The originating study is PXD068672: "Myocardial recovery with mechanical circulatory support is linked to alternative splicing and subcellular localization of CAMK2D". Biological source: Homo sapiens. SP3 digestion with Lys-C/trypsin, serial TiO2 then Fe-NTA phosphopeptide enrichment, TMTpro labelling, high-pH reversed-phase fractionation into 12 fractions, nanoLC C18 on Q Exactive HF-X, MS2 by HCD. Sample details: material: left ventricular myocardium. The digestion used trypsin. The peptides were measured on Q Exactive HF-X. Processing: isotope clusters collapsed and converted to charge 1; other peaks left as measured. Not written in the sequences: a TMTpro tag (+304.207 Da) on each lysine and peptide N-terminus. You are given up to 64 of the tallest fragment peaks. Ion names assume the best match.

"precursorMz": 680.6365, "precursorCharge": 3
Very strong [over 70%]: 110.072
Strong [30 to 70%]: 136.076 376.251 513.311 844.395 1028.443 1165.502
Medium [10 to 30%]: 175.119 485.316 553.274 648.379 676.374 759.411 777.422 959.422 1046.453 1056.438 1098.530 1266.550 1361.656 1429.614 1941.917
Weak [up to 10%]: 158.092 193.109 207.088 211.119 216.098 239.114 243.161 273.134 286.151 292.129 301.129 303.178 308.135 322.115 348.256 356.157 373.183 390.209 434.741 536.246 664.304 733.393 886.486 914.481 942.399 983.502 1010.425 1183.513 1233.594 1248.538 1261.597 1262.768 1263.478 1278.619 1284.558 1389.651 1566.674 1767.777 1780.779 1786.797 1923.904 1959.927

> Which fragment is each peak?
110.072 imm H, 136.076 imm Y, 158.092 y1-NH3, 175.119 y1, 211.119 TH-CO internal, 216.098 SQ internal, 239.114 TH internal, 273.134 HY-CO internal, 286.151 y2-NH3, 292.129 YQ internal, 301.129 HY internal, 303.178 y2, 348.256 a1, 373.183 y3-NH3, 376.251 b1, 390.209 y3, 485.316 a2, 513.311 b2, 536.246 y4-NH3, 553.274 y4, 648.379 a3, 664.304 y5-NH3, 676.374 b3, 759.411 b4-H2O, 777.422 b4, 844.395 y6, 886.486 a5, 914.481 b5, 942.399 y7-NH3, 959.422 y7, 983.502 b6-H3PO4, 1028.443 y8-H3PO4, 1098.530 b7-H3PO4, 1165.502 y9-H3PO4, 1261.597 b8-H3PO4, 1263.478 y9, 1266.550 y10-H3PO4, 1389.651 b9-H3PO4, 1429.614 y11-H3PO4, 1566.674 y12-H3PO4

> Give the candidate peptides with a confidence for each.
AHYTHS(ph)DYQYSQR (0.98)